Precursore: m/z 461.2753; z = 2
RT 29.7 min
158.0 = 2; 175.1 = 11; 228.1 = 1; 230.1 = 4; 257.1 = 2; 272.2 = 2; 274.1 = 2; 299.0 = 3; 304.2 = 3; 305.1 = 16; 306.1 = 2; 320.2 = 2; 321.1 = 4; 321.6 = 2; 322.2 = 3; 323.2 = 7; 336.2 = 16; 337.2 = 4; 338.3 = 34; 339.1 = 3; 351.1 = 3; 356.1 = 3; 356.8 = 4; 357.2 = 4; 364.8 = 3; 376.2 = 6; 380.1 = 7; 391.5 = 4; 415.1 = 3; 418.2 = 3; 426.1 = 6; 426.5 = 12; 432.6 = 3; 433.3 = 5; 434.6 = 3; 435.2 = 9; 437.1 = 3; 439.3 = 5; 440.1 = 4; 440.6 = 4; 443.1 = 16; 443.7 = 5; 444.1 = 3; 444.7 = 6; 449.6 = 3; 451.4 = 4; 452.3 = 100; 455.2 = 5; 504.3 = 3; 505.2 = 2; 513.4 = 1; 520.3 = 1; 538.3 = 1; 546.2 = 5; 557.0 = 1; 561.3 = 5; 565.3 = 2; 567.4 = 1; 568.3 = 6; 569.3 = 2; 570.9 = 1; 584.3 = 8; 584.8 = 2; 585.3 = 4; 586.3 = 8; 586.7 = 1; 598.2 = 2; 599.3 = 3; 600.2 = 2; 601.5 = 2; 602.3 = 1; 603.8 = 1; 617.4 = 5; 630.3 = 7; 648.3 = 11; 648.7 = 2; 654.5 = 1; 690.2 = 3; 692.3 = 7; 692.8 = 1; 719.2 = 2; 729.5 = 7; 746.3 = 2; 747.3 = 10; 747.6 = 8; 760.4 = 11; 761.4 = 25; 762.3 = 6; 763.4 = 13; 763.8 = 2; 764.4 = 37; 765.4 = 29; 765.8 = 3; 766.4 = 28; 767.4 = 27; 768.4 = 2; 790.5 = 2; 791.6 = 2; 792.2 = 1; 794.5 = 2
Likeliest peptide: (tmtpro)-AGAGSVR [98%]
Modified residues: a TMTpro tag on the N-terminus
Molecular formula: C32[13C]7H69N11[15N]2O12
Share of listed intensity explained: 27%
Measured neutral mass: 920.536 Da
Stretches of unproven order: none
Peak annotations: y1-NH3 (158.0), y1 (175.1), y2-NH3 (257.1), b1 (376.2), b2-H2O (415.1), y4 (418.2), b2 (433.3), precursor-H2O++ (452.3), b3 (504.3), y6 (546.2), b4 (561.3), b5-H2O (630.3), b5 (648.3), b6-H2O (729.5), b6 (747.3)

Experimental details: Derived from Streptomyces formicae. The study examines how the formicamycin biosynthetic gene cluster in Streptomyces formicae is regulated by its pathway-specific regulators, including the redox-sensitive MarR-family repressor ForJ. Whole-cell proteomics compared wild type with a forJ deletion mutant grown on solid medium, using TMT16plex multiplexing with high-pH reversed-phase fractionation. Sample conditions: material: whole-cell biomass; medium: SFM agar; time: 5 days growth. Digestion protease: trypsin. Instrument: Orbitrap Eclipse (fragmentation by CID). Fragment m/z values are accurate only to about 0.5.